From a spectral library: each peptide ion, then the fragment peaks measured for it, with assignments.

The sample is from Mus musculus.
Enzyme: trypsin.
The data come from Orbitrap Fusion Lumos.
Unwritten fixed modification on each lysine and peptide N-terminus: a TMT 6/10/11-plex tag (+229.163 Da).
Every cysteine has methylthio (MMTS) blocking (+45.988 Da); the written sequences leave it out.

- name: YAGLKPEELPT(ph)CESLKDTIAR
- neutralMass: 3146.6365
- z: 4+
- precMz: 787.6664
m/z (Th)  rel_int  annotation
175.119  0.03  y(1)
178.324  0.02
230.170  0.06  cleaved tag
356.145  0.01  int(PEE)
393.233  0.02  b(1)
460.287  0.06  y(4)
464.270  0.01  b(2)
482.323  0.02
496.320  0.07  b(5)++
521.292  0.01  b(3)
566.848  0.02  y(8)++
609.368  0.02  b(7)++
634.376  0.01  b(4)
659.892  0.02
673.889  0.06  b(8)++
705.867  0.03  y(10)++
716.434  0.01
730.431  0.06  b(9)++
752.417  0.01
758.669  0.02
758.920  0.05
759.170  0.02
761.383  0.01
763.172  0.40  prec-H3PO4++++
763.422  1.00  prec-H3PO4++++ isotope
763.672  0.52  prec-H3PO4++++ 2nd isotope
767.674  0.05
767.925  0.12
768.175  0.06
795.912  0.03  y(12)-H3PO4++
820.476  0.02  b(11)-H3PO4++
852.453  0.01  y(13)-H3PO4++
864.132  0.02
864.467  0.04
886.484  0.01
886.819  0.02
898.149  0.01
935.845  0.01
941.172  0.02
958.845  0.01
959.183  0.02
964.517  0.02
964.851  0.08
1030.022  0.03  y(16)-H3PO4++
1590.815  0.02  y(12)-H3PO4
Reliability: 99%

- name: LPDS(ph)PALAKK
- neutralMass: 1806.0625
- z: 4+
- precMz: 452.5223
m/z (Th)  rel_int  annotation
101.060  0.05
110.071  0.44
113.060  0.08
115.075  0.05
120.081  0.08
123.080  0.13
133.086  0.05
139.075  0.05
139.086  0.06
169.085  0.05
175.119  0.20
176.160  0.05
188.159  0.05
195.087  0.07
219.076  0.11
230.170  0.59  cleaved tag
248.180  0.10
292.191  0.05
298.684  0.06
312.178  0.12
315.259  0.11  a(1)
317.203  0.05
324.145  0.05
324.208  0.11
338.205  0.08
342.156  0.09
343.254  0.52  b(1)
347.210  0.92
350.193  0.14
356.870  0.06
361.207  0.06
366.201  0.07
367.229  0.07
367.270  0.21  y(2)++
376.275  0.24  y(1)
378.703  0.06
386.904  0.08
389.881  0.07
396.726  0.05
402.254  0.05
402.789  0.83  y(3)++
406.778  0.05
419.927  0.08
424.740  0.05
425.262  0.13
425.931  0.13
440.304  0.05  b(2)
454.704  0.06
457.334  0.11
459.331  1.00  y(4)++
494.347  0.08
494.849  0.96  y(5)++
499.842  0.19
555.333  0.08  b(3)
556.850  0.05
562.320  0.42
624.355  0.30  b(4)-H3PO4
635.399  0.05  y(8)-H3PO4++
647.445  0.05
648.446  0.05
759.529  0.11
763.535  0.05
792.446  0.11  b(6)-H3PO4
830.565  0.08
Reliability: 99%

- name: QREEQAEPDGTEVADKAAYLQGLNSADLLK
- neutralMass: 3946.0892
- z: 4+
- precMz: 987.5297
m/z (Th)  rel_int  annotation
136.076  0.08  Y immonium
178.324  0.35
230.170  0.68  cleaved tag
376.275  1.00  y(1)
386.711  0.12  b(4)++
450.740  0.08  b(5)++
451.233  0.10
486.259  0.13  b(6)++
489.359  0.70  y(2)
536.782  0.14
537.277  0.19
550.779  0.39  b(7)++
551.276  0.39  b(7)++ isotope
602.443  0.64  y(3)
615.367  0.08  int(ADKA)
656.820  0.58  b(9)++
657.316  0.65  b(9)++ isotope
685.826  0.08
717.470  0.58  y(4)
736.347  0.11
772.057  0.16
786.874  0.08
788.507  0.37  y(5)
795.407  0.12  b(18)+++
795.738  0.35
800.870  0.32
840.758  0.09
850.092  0.29
850.902  0.08
875.539  0.37  y(6)
887.788  0.19
901.459  0.09
930.474  0.16
943.436  0.13
949.480  0.20
972.560  0.08  y(7)-NH3
983.523  0.22
983.768  0.17
989.580  0.42  y(7)
1001.547  0.11
1032.616  0.10
1054.534  0.09
1072.564  0.17  a(7)
1073.548  0.16
1084.516  0.13
1100.551  0.28  b(7)
1101.541  0.44
1116.223  0.08
1122.065  0.10
1125.648  0.10
1157.583  0.21
1159.686  0.29  y(9)
1179.104  0.09
1193.101  0.25
1260.638  0.11
1270.717  0.10  y(10)-NH3
1274.634  0.27
1287.743  0.10  y(10)
1312.628  0.18  b(9)
1313.622  0.33
1318.736  0.17
1331.176  0.14
1395.204  0.13
1423.713  0.11
Reliability: 99%

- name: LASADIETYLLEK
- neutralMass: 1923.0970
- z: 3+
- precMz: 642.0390
m/z (Th)  rel_int  annotation
102.055  0.08  E immonium
110.071  0.06
147.112  0.15
178.325  0.09
230.170  0.25  cleaved tag
258.144  0.19
276.155  0.12
343.254  0.10  b(1)
365.238  0.47
376.275  0.10  y(1)
389.239  0.09
400.739  0.06
414.291  0.11  b(2)
471.800  0.07
472.302  0.11
476.270  0.11
488.334  0.05
494.280  0.12
498.302  0.06  y(6)++
501.322  0.08  b(3)
502.323  0.09
506.317  0.05
506.778  0.05
528.291  0.07
541.346  0.05
552.854  0.06
572.360  0.11  b(4)
588.373  0.08
592.664  0.07
601.839  0.13
602.089  0.51
602.340  0.24
607.364  0.09
618.089  0.27
618.339  0.10
619.365  0.05  y(8)++
619.866  0.07  y(8)++ isotope
623.323  0.08
628.351  0.05
630.366  0.13
636.369  0.12  prec-NH3+++
687.387  1.00  b(5)
697.899  0.06
698.401  0.07
701.401  0.08
702.891  0.06
703.394  0.10  y(10)-H2O++
707.072  0.08
711.897  0.60
736.406  0.08
750.075  0.06
754.441  0.07
754.942  0.08
768.439  0.33
768.940  0.46
800.470  0.24  b(6)
824.981  0.07
825.482  0.22
849.490  0.09
889.501  0.06
890.003  0.17
929.513  0.12  b(7)
995.595  0.06  y(6)
1030.560  0.06  b(8)
Reliability: 99%

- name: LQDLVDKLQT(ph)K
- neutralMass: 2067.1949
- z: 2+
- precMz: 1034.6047
m/z (Th)  rel_int  annotation
110.071  0.03
120.081  0.03
138.055  0.01
173.150  0.01
175.119  0.02
176.159  0.01
188.159  0.02
209.103  0.01
229.166  0.01
230.170  0.30  cleaved tag
241.082  0.01
248.180  0.03
273.212  0.01
301.243  0.01
313.243  0.01
315.259  0.02  a(1)
329.239  0.02
343.254  0.04  b(1)
376.275  0.13  y(1)
459.313  0.03  y(2)-H3PO4
471.313  0.03  b(2)
506.774  0.02
523.344  0.02
529.360  0.04  y(5)-H3PO4++
570.344  0.01
586.339  0.12  b(3)
587.371  0.03  y(3)-H3PO4
652.387  0.02
692.436  0.01  b(8)++
692.950  0.04  y(8)-H3PO4++
699.423  0.04  b(4)
700.454  0.02  y(4)-H3PO4
756.463  0.03  b(9)++
780.446  0.02
784.992  0.01
797.981  0.04  b(10)-H3PO4++
814.493  0.01  y(10)-H3PO4++
907.054  0.03
913.518  0.10  b(6)
963.605  0.01
971.616  0.03
976.610  0.07
985.615  1.00  prec-H3PO4++
994.621  0.17
1001.836  0.02
1057.712  0.07  y(5)-H3PO4
1075.725  0.01
1172.738  0.02  y(6)-H3PO4
1242.779  0.01  a(7)
1270.774  0.04  b(7)
1271.804  0.02  y(7)-H3PO4
1355.863  0.01  a(8)
1383.858  0.03  b(8)
1384.889  0.04  y(8)-H3PO4
1499.920  0.01  y(9)-H3PO4
1511.916  0.02  b(9)
1594.956  0.04  b(10)-H3PO4
1627.976  0.01  y(10)-H3PO4
1741.061  0.02
1795.083  0.01
1812.101  0.02
1813.093  0.07
1815.104  0.06
1831.104  0.01
Reliability: 99%